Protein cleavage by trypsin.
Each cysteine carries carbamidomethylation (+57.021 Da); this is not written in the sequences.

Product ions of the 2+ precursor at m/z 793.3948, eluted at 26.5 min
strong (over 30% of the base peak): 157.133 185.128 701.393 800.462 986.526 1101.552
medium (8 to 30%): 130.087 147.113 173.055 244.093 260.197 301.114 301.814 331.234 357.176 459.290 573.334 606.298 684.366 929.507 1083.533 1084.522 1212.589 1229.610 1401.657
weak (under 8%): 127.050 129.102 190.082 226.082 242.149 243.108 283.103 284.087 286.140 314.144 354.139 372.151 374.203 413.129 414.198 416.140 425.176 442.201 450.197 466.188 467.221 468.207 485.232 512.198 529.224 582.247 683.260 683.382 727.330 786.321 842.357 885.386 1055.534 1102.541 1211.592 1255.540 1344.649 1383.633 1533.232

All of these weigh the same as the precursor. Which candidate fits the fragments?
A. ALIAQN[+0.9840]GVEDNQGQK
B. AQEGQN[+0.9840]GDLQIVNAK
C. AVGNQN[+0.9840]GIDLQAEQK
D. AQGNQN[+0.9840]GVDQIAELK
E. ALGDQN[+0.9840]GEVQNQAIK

Option E. Compare the matched b and y ions: 3 for A, 1 for B, 1 for C, 3 for D and 20 for E.

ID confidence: near certain, 99%
Annotation:
129.102  y1-H2O
130.087  y1-NH3
147.113  y1
157.133  a2
173.055  GD internal
185.128  b2
242.149  b3
243.108  QN internal
244.093  DQ internal
260.197  y2
286.140  LGD internal
301.114  GDQ internal
314.144  NQA internal
331.234  y3
357.176  b4
414.198  LGDQ internal
416.140  GDQN[+0.9840] internal
442.201  QNQA internal
459.290  y4
467.221  b5-H2O
468.207  b5-NH3
485.232  b5
573.334  y5
582.247  b6-H2O
606.298  y11-H2O++
684.366  y6-NH3
701.393  y6
786.321  b8
800.462  y7
885.386  b9
929.507  y8
986.526  y9
1083.533  y10-H2O
1084.522  y10-NH3
1101.552  y10
1211.592  y11-H2O
1212.589  y11-NH3
1229.610  y11
1255.540  b12
1344.649  y12
1383.633  y13-H2O
1401.657  y13